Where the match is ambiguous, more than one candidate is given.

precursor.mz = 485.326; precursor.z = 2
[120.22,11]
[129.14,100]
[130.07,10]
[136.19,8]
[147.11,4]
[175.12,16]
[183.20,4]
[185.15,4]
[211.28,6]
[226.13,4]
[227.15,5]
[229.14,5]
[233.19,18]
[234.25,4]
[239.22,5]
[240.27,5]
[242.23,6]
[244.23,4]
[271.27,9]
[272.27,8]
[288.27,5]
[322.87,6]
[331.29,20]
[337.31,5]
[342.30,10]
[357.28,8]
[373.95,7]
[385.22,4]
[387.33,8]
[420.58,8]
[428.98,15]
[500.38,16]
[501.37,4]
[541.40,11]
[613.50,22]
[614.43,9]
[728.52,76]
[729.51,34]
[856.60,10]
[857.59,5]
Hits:
1) IKDILVLR (99%)
Modified residues: none; Calculated mass: 968.6383 Da; Cleavages seen: 7 of 7; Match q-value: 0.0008; Measured neutral mass: 968.637 Da; Order taken from the database: none
Peak annotations:
[120.22,11] unassigned
[129.14,100] unassigned
[130.07,10] unassigned
[136.19,8] unassigned
[147.11,4] unassigned
[175.12,16] y1
[183.20,4] unassigned
[185.15,4] unassigned
[211.28,6] unassigned
[226.13,4] unassigned
[227.15,5] unassigned
[229.14,5] unassigned
[233.19,18] unassigned
[234.25,4] unassigned
[239.22,5] unassigned
[240.27,5] unassigned
[242.23,6] b2
[244.23,4] unassigned
[271.27,9] y2-NH3
[272.27,8] unassigned
[288.27,5] y2
[322.87,6] unassigned
[331.29,20] unassigned
[337.31,5] unassigned
[342.30,10] unassigned
[357.28,8] b3
[373.95,7] unassigned
[385.22,4] unassigned
[387.33,8] y3
[420.58,8] unassigned
[428.98,15] y7(2+)
[500.38,16] y4
[501.37,4] y4 M+1
[541.40,11] unassigned
[613.50,22] y5
[614.43,9] y5 M+1
[728.52,76] y6
[729.51,34] y6 M+1
[856.60,10] y7
[857.59,5] y7 M+1

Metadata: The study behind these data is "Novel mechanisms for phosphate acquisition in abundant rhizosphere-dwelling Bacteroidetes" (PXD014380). The sample was sourced from Flavobacterium sp. 316. Sample conditions: strain: DSM2064 (UW101); treatment: phosphate replete; dose: 1.4 mM KH2PO4; medium: Minimal A medium with glucose. Protease for the digest: trypsin. Spectrometer: Orbitrap Fusion ETD. The fragment scans are low resolution (about ±0.5 m/z).